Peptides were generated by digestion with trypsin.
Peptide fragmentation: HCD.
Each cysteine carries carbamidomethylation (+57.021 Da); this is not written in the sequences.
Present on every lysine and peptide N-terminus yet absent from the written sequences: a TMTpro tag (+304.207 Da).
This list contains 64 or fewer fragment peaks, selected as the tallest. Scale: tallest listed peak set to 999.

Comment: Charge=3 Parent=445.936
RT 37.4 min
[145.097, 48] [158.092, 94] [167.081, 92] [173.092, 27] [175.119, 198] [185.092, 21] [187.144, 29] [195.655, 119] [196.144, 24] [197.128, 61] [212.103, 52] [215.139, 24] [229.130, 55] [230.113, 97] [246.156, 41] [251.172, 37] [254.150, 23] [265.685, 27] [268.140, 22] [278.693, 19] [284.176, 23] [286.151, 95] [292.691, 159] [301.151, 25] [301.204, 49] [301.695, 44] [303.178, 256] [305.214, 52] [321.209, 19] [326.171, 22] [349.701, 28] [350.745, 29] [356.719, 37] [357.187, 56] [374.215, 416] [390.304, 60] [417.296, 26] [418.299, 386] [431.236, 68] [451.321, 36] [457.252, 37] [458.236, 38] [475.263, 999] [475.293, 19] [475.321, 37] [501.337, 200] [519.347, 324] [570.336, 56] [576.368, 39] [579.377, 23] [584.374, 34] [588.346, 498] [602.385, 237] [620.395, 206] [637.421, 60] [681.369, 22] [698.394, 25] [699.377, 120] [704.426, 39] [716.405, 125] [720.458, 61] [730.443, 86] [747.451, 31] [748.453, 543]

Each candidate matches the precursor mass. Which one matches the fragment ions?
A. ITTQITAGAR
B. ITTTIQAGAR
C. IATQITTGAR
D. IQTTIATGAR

A - ITTQITAGAR. The b and y ion matches total 11 for A, 8 for B, 4 for C and 7 for D.

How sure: near certain, 99%
Labelled peaks: {"TA-CO internal": 145.097, "y(1)-NH3": 158.092, "TA internal": 173.092, "y(1)": 175.119, "IT-CO internal": 187.144, "IT-H2O internal": 197.128, "TQ-H2O internal": 212.103, "IT internal": 215.139, "y(2)-NH3": 229.130, "TQ internal": 230.113, "y(2)": 246.156, "y(3)-NH3": 286.151, "TAGA internal": 301.151, "y(3)": 303.178, "whole tag": 305.214, "y(7)-H2O++": 349.701, "y(4)-NH3": 357.187, "y(4)": 374.215, "a(1)": 390.304, "b(1)": 418.299, "y(5)-H2O": 457.252, "y(5)-NH3": 458.236, "y(5)": 475.263, "b(2)-H2O": 501.337, "b(2)": 519.347, "y(6)-H2O": 570.336, "y(6)": 588.346, "b(3)-H2O": 602.385, "b(3)": 620.395, "y(7)-H2O": 698.394, "y(7)-NH3": 699.377, "y(7)": 716.405, "a(4)": 720.458, "b(4)-H2O": 730.443, "b(4)": 748.453}